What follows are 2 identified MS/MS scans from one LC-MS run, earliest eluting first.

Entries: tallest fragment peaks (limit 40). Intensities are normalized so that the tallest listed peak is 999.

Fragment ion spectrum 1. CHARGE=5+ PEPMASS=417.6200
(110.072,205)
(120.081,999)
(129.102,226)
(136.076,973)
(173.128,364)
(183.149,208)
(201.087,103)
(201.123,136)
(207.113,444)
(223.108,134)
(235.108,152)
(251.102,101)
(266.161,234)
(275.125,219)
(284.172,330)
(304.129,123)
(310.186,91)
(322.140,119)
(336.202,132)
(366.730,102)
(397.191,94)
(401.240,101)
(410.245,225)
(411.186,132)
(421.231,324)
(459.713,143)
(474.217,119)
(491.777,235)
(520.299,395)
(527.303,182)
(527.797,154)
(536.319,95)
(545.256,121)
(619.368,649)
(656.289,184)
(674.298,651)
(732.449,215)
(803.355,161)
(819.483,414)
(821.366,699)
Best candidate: SKEEAEFPIAYSIVVHHK
Match confidence: 90%
PTMs: none | Molecular formula: C96H146N24O28 | Matched intensity: 93% | Source protein: Beta-1,3-galactosyl-O-glycosyl-glycoprotein beta-1,6-N-acetylglucosaminyltransferase (GCNT1, Q02742) | Position in protein: 115-132
Peak identities: 110.072 [immonium H], 120.081 [immonium F], 129.102 [y1-H2O], 136.076 [immonium Y], 173.128 [internal SI-CO], 201.087 [internal EA], 201.123 [internal SI], 207.113 [internal AY-CO], 223.108 [internal YS-CO], 235.108 [internal AY], 251.102 [internal YS], 266.161 [y2-H2O], 275.125 [internal HH], 284.172 [y2], 304.129 [internal AYS-H2O], 310.186 [y5²⁺], 322.140 [internal AYS], 336.202 [internal VVH], 366.730 [y6²⁺], 401.240 [y7-H2O²⁺], 410.245 [y7²⁺], 411.186 [b7²⁺], 421.231 [y3], 459.713 [b8²⁺], 474.217 [b4], 491.777 [y8²⁺], 520.299 [y4], 545.256 [b5], 619.368 [y5], 656.289 [b6-H2O], 674.298 [b6], 732.449 [y6], 803.355 [b7-H2O], 819.483 [y7], 821.366 [b7]

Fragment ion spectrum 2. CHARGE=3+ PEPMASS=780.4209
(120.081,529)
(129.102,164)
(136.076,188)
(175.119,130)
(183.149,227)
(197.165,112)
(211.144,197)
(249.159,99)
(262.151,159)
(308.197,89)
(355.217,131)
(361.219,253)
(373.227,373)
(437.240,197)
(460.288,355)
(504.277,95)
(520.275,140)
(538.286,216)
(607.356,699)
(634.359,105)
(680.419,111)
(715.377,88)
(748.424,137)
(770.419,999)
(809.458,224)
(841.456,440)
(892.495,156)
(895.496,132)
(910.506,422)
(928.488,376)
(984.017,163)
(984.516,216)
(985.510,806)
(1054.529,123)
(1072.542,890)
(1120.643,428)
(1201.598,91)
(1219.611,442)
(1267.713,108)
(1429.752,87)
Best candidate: KMLPPLETPLFSGSAYFVVSR
Match confidence: 99%
PTMs: none | Molecular formula: C110H171N25O29S | Matched intensity: 92% | Source protein: Beta-1,3-galactosyl-O-glycosyl-glycoprotein beta-1,6-N-acetylglucosaminyltransferase (GCNT1, Q02742) | Position in protein: 273-293
Peak identities: 120.081 [immonium F], 136.076 [immonium Y], 175.119 [y1], 183.149 [internal LP-CO], 211.144 [internal LP], 262.151 [y2], 308.197 [internal LPP], 355.217 [b3-H2O], 361.219 [y3], 373.227 [b3], 437.240 [internal PPLE], 460.288 [y4], 538.286 [internal PPLET], 607.356 [y5], 634.359 [b11²⁺], 680.419 [b6], 715.377 [y13²⁺], 770.419 [y6], 809.458 [b7], 841.456 [y7], 892.495 [b8-H2O], 910.506 [b8], 928.488 [y8], 984.017 [y18²⁺], 984.516 [y18²⁺ M+1], 985.510 [y9], 1054.529 [y10-H2O], 1072.542 [y10], 1120.643 [b10], 1201.598 [y11-H2O], 1219.611 [y11], 1267.713 [b11], 1429.752 [y13]

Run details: Sample: Homo sapiens. Precursors were fragmented using HCD.